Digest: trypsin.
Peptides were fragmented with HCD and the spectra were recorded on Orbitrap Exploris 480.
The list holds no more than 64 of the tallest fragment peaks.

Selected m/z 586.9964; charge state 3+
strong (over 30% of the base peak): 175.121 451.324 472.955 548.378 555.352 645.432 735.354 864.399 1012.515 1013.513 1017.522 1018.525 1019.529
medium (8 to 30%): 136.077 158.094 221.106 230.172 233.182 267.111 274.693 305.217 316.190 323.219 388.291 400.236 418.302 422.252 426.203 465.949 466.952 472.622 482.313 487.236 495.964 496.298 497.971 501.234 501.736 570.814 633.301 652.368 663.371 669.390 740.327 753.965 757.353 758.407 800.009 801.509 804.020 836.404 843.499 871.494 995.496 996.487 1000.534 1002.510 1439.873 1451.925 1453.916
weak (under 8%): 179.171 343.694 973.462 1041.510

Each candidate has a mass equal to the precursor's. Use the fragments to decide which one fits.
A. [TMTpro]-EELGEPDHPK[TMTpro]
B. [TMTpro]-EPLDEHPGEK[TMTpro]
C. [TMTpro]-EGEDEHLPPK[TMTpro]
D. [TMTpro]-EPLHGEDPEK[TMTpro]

Choice C, [TMTpro]-EGEDEHLPPK[TMTpro].

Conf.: 98%
Assignments: y2(2+) (274.693) | tag ion (305.217) | y3(2+) (323.219) | y1 (451.324) | b6(2+) (501.234) | b6(2+)+i (501.736) | y2 (548.378) | y3 (645.432) | b4 (735.354) | a5 (836.404) | b5 (864.399)